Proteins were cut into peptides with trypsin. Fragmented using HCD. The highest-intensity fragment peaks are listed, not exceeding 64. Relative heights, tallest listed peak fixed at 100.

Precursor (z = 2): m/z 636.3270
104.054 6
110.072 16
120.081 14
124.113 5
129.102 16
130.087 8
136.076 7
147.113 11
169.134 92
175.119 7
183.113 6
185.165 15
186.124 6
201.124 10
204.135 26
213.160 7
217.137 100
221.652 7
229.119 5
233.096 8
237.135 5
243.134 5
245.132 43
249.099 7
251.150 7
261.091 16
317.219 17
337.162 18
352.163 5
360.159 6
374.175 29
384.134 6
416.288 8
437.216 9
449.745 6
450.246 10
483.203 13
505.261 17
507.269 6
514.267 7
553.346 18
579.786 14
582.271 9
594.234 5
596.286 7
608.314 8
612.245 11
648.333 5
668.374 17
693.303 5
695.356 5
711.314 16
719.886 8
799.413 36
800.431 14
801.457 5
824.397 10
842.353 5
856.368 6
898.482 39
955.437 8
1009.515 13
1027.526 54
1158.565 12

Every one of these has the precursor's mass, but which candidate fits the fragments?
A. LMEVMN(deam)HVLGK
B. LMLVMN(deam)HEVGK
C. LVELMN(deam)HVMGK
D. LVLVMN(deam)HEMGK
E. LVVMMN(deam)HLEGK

Selected: A, LMEVMN(deam)HVLGK. Tally of matched b and y ions: 17 for A, 7 for B, 5 for C, 5 for D and 5 for E.

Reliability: 99%
Peak identities: 147.113 [y1], 204.135 [y2], 317.219 [y3], 416.288 [y4], 553.346 [y5], 668.374 [y6], 799.413 [y7], 898.482 [y8], 449.745 [y8 2+], 1027.526 [y9], 514.267 [y9 2+], 1158.565 [y10], 579.786 [y10 2+], 245.132 [b2], 374.175 [b3], 856.368 [b7], 955.437 [b8], 129.102 [y1-H2O], 130.087 [y1-NH3], 186.124 [y2-H2O], 1009.515 [y9-H2O], 505.261 [y9-H2O 2+], 217.137 [a2], 185.165 [VL-CO internal], 201.124 [EV-CO internal], 213.160 [VL internal], 229.119 [EV internal], 233.096 [ME-CO internal], 237.135 [HV internal], 261.091 [ME internal], 352.163 [N(deam)HV internal], 360.159 [MEV internal], 384.134 [MN(deam)H internal], 483.203 [VMN(deam)H internal], 104.054 [imm. M], 110.072 [imm. H]